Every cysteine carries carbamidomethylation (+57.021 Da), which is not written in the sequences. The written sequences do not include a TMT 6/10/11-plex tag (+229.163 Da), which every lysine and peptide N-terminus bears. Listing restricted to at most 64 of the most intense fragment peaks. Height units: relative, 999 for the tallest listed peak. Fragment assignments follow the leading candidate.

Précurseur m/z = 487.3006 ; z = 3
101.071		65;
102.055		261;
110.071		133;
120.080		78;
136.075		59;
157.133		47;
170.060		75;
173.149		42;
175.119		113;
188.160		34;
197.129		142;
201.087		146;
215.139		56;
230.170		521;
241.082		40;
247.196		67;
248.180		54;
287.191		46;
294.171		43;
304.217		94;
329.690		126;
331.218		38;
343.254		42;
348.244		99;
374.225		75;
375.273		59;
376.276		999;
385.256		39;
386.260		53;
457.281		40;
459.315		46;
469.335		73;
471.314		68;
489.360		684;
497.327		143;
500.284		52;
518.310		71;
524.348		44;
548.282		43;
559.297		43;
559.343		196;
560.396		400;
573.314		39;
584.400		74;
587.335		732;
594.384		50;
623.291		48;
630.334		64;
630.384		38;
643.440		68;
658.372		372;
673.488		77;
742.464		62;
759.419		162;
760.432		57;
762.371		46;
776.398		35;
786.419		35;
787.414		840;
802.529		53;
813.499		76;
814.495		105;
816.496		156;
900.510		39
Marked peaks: [(376.276, "y1"), (489.360, "y2"), (560.396, "y3"), (673.488, "y4"), (802.529, "y5"), (374.225, "b2"), (587.335, "b4"), (658.372, "b5"), (787.414, "b6"), (559.343, "a4"), (759.419, "a6"), (201.087, "AE internal"), (102.055, "E immonium"), (230.170, "whole tag")]
Peptide call: SGNVAELALK
Estimated confidence: 0.99
Mods: only the fixed ones
Chemical formula: C59[13C]8H116N14[15N]2O19
Calculated monoisotopic mass: 1458.8812 Da
Intensity explained: 63%
Cleavages seen: 7 of 9
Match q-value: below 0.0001
Source protein: Nuclear autoantigenic sperm protein (Nasp, Q66HD3)
Taxon: Rattus norvegicus
Order not fixed by the main ion series: S1-G2, N3-V4

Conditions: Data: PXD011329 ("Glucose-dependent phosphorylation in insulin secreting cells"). Origin (species): Rattus norvegicus. Conditions of this sample: strain: INS-1E; material: cell lysate; medium: Krebs-Ringer bicarbonate HEPES buffer; multiplexed conditions: high glucose 16.7 mM and low glucose 2.5 mM at 5, 30 and 60 min. The peptides result from digestion with trypsin. Spectrometer: LTQ Orbitrap Elite.